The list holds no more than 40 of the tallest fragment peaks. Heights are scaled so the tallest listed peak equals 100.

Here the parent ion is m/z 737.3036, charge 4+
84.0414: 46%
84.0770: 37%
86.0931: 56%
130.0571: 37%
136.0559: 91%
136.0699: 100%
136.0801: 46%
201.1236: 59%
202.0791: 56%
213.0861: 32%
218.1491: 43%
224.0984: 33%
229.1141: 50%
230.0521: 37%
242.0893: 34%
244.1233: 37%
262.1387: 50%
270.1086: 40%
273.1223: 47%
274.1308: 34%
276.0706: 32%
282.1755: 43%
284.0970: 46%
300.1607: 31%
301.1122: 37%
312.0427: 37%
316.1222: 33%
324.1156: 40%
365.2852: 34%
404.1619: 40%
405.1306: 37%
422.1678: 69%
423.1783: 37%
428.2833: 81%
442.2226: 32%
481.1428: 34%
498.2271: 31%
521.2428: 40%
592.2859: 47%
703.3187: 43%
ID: NWEEDDGEEYC(+57.02)TAAADLADAQAVC(+57.02)DK (0.60)
Neutral mass: 2945.185 Da
Fragment assignments: 422.1678 y3, 262.1387 y2, 592.2859 y5, 703.3187 y6-NH3, 404.1619 y3-H2O, 521.2428 y4

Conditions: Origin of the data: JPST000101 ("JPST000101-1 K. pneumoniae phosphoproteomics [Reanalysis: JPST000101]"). The origin of the sample is Klebsiella pneumoniae. The sample: extract: phosphopeptide enrichment. Protease: trypsin. The peptides were measured on TripleTOF 5600.